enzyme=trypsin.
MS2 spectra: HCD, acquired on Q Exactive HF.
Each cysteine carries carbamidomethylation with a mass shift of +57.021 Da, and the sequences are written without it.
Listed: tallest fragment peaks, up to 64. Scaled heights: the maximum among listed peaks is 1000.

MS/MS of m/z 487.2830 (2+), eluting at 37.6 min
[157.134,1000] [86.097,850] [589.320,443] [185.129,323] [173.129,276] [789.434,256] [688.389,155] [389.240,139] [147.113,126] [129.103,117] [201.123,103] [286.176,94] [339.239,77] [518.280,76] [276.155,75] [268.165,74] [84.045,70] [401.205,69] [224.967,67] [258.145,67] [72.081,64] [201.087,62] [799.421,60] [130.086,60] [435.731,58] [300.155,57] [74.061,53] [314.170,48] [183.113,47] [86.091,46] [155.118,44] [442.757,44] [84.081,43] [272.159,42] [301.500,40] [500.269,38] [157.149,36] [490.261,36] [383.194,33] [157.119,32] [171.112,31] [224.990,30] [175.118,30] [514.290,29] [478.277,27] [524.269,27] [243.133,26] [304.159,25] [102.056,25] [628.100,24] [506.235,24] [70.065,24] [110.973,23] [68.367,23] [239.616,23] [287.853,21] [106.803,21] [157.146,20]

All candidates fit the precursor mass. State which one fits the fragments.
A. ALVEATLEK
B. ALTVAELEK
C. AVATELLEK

The answer is ALTVAELEK, option B.

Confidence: near certain, 99%
Ions assigned:
m/z 147.113: y1
m/z 276.155: y2
m/z 389.240: y3
m/z 518.280: y4
m/z 589.320: y5
m/z 688.389: y6
m/z 789.434: y7
m/z 185.129: b2
m/z 286.176: b3
m/z 129.103: y1-H2O
m/z 130.086: y1-NH3
m/z 258.145: y2-H2O
m/z 500.269: y4-H2O
m/z 442.757: y8-H2O(2+)
m/z 268.165: b3-H2O
m/z 157.134: a2
m/z 478.277: parent-H2O(2+)
m/z 171.112: VA internal
m/z 173.129: TV-CO internal
m/z 183.113: TV-H2O internal
m/z 201.087: AE internal
m/z 201.123: TV internal
m/z 243.133: EL internal
m/z 272.159: TVA internal
m/z 300.155: VAE internal
m/z 314.170: AEL internal
m/z 401.205: TVAE internal
m/z 72.081: imm(V)
m/z 74.061: imm(T)
m/z 84.045: imm(E-H2O)
m/z 84.081: imm(K-NH3)
m/z 86.097: imm(L/I)
m/z 102.056: imm(E)